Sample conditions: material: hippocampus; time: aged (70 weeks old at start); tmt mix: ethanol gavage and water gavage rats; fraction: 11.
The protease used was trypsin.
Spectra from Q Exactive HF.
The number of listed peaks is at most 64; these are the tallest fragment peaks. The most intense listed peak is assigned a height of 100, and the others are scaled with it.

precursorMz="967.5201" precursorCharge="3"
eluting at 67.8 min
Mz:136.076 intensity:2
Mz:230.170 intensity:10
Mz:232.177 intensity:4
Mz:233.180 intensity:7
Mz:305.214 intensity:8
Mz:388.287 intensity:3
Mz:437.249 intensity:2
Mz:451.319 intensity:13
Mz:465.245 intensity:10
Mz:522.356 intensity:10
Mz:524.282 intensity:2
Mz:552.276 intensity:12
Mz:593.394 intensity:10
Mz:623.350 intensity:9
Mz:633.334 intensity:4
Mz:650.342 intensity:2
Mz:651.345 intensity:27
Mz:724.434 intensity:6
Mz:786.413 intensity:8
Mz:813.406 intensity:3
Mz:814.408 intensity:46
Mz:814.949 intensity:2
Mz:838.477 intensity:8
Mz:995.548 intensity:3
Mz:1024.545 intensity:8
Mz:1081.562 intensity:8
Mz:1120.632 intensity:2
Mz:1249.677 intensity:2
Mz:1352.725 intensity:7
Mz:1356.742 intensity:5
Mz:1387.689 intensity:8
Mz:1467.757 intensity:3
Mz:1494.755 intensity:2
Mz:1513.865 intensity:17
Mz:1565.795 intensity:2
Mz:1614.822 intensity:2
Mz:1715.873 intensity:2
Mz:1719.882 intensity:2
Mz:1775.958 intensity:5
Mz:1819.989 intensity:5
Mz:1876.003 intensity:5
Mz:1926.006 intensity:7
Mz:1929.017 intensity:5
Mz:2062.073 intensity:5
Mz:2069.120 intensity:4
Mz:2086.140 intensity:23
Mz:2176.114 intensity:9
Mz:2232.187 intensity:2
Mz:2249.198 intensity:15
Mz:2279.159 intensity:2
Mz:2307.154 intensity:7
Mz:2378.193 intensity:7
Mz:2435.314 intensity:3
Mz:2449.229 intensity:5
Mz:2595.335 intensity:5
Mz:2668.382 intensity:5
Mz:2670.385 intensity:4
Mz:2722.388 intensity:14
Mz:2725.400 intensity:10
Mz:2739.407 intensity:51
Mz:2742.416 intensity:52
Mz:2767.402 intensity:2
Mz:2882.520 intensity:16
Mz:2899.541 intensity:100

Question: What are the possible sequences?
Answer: [+304.2071]-C[+57.0215]SVYPLTFDK[+304.2071]NENMAAK[+304.2071]
How sure: 0.99

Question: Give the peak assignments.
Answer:
m/z 814.408: b4
m/z 651.345: b3
m/z 1513.865: y8
m/z 451.319: y1
m/z 552.276: b2
m/z 522.356: y2
m/z 593.394: y3
m/z 465.245: b1
m/z 623.350: a3
m/z 1081.562: y7
m/z 1387.689: b9
m/z 1024.545: b6
m/z 838.477: y5
m/z 786.413: a4
m/z 305.214: tag ion
m/z 724.434: y4
m/z 1775.958: y10
m/z 1819.989: b10
m/z 2069.120: y13-H2O
m/z 633.334: b3-H2O
m/z 995.548: y12++
m/z 437.249: a1
m/z 814.949: y9++
m/z 136.076: imm(Y)
m/z 2232.187: y14-H2O
m/z 524.282: a2

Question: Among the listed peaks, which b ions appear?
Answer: b1, b2, b3, b4, b6, b9 and b10.